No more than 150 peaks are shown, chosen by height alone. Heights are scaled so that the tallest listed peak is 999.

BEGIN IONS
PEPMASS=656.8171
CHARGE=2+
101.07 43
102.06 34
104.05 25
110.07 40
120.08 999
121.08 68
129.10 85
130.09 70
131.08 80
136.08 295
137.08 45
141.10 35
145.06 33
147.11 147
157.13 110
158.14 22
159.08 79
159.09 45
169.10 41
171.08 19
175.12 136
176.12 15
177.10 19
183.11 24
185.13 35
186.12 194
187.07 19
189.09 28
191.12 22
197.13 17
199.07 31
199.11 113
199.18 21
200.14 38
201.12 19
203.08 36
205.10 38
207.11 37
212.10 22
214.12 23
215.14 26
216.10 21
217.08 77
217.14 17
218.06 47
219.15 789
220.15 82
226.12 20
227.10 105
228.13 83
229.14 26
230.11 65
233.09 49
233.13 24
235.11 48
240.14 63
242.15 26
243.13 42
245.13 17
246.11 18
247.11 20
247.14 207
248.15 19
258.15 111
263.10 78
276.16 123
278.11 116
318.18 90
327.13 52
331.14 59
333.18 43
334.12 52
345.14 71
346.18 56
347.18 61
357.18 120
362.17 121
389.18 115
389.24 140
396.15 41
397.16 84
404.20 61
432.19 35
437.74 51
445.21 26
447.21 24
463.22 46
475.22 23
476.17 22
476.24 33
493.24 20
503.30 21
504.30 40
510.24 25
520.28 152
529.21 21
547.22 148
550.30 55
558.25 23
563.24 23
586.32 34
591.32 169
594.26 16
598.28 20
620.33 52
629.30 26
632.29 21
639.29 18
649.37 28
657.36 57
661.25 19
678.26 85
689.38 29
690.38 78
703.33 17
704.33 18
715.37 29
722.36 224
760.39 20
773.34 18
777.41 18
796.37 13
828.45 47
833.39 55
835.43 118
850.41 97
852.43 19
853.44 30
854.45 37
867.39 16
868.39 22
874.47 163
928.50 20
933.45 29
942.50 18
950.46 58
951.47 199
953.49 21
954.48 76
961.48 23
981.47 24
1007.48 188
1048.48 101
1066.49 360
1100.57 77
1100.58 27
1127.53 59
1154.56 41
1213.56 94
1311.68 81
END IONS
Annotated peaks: F immonium = 120.08 | a2 = 219.15 | y9 = 1066.49 | y6 = 722.36 | b2 = 247.14 | y8 = 951.47 | y5 = 591.32 | y4 = 520.28 | y1 = 147.11 | y3 = 389.24 | y2 = 276.16 | b3 = 362.17 | y2-H2O = 258.15 | y9-H2O = 1048.48 | y7 = 850.41 | y10 = 1213.56 | y1-H2O = 129.10 | a2 M+1 = 220.15 | int. FD = 263.10 | int. DT = 217.08 | int. DTQ = 345.14 | y1-NH3 = 130.09 | F immonium M+1 = 121.08 | int. TQ = 230.11 | int. QMA = 331.14 | y7-NH3 = 833.39 | int. MAM = 334.12 | int. DTQ-H2O = 327.13 | int. FD-CO = 235.11 | b4 = 463.22 | Q immonium = 101.07 | int. IE = 243.13 | int. MA = 203.08 | int. TQMA = 432.19 | E immonium = 102.06 | y8++ = 476.24 | int. DT-H2O = 199.07 | y8-H2O = 933.45 | int. DT-CO = 189.09 | int. IE-CO = 215.14 | int. AMIE = 445.21 | M immonium = 104.05 | int. TQ-H2O = 212.10 | y10-H2O++ = 598.28 | b2 M+1 = 248.15 | int. MI = 245.13 | int. MI-CO = 217.14
Rank 1: VFDTQMAMIEK, probability 99%
Modifications: none
Molecular formula: C57H93N13O18S2
Calculated monoisotopic mass: 1311.6203 Da
Precursor mass error: -0.5 ppm
Bonds covered: 10 of 10
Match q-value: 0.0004
Order not fixed by the main ion series: none

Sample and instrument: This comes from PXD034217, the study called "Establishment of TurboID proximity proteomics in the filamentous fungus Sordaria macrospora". In terms of species, the sample is from Sordaria macrospora. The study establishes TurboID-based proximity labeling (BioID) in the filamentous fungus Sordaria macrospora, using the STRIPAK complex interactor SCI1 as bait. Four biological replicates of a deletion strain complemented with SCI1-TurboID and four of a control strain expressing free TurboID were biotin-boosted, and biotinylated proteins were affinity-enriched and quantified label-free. Experimental condition: material: mycelium; medium: Sordaria Westergaard's medium with 50 nM biotin and 40 mg/L arginine; time: 4 days growth; treatment: biotin boost 10 µM, 30 min; extract: biotin affinity purification (Strep-Tactin). enzyme=trypsin. The peptides were measured on Q Exactive HF. Processing: isotope clusters collapsed and converted to charge 1; other peaks left as measured.